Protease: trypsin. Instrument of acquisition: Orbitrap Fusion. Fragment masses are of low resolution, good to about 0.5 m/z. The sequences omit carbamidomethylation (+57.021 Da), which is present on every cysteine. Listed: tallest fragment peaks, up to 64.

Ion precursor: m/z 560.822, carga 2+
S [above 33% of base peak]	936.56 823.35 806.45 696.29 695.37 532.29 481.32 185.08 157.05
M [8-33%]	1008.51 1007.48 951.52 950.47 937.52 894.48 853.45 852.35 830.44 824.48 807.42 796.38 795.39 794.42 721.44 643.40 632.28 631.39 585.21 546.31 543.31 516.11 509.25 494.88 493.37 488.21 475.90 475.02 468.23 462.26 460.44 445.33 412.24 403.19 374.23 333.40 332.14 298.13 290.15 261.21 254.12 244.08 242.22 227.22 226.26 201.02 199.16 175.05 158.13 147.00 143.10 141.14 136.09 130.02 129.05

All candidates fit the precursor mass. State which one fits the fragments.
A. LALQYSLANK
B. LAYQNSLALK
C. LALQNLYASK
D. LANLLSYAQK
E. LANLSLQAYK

It's A: LALQYSLANK. b and y ions with a match: 12 for A, 5 for B, 9 for C, 6 for D and 6 for E.

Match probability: 0.99
Peak labels: 129.05 = y1-18, 136.09 = imm(Y), 147.00 = y1, 157.05 = a2, 185.08 = b2, 244.08 = y2-17, 261.21 = y2, 298.13 = b3, 332.14 = y3, 412.24 = y7^2+, 445.33 = y4, 532.29 = y5, 695.37 = y6, 696.29 = y6 isotope, 823.35 = y7, 824.48 = y7 isotope, 936.56 = y8, 937.52 = y8 isotope, 1007.48 = y9, 1008.51 = y9 isotope